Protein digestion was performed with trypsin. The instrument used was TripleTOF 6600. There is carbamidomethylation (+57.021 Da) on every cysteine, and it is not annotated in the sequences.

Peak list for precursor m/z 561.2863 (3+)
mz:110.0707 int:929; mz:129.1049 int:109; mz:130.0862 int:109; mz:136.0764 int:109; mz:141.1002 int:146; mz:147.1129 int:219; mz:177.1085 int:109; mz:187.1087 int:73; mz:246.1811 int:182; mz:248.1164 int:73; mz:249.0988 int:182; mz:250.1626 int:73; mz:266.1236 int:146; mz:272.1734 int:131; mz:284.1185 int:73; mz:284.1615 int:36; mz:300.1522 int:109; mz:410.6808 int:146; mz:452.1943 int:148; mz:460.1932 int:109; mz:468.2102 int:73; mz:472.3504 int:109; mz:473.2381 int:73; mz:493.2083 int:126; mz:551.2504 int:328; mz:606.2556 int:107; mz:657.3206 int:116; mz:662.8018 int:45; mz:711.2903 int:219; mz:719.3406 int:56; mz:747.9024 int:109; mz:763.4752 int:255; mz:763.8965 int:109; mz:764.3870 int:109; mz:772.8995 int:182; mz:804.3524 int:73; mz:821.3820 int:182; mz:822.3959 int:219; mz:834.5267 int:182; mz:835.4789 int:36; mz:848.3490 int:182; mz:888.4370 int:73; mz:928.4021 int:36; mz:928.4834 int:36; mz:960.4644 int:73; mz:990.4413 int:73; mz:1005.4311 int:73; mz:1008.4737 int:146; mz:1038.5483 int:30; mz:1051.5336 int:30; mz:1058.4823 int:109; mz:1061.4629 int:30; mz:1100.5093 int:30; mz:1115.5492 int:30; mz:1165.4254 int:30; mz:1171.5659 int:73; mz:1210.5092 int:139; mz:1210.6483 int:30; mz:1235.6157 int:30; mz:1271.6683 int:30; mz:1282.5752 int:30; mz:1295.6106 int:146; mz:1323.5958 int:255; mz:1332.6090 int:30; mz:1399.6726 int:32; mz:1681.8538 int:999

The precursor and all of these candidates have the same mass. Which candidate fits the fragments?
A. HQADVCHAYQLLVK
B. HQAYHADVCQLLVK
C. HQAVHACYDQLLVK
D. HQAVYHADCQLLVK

Candidate A, HQADVCHAYQLLVK.

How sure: 99%
Peak identities: {"imm(H)": 110.07, "y1-NH3": 130.09, "imm(Y)": 136.08, "y1": 147.11, "y2": 246.18, "b2-H2O": 248.12, "b2-NH3": 249.10, "b2": 266.12, "b4": 452.19, "b8++": 460.19, "y4": 472.35, "b5": 551.25, "b6": 711.29, "y6": 763.48, "y13-H2O++": 763.90, "y13-NH3++": 764.39, "y13++": 772.90, "b7": 848.35, "b10": 1210.51, "b11": 1323.60, "prec": 1681.85}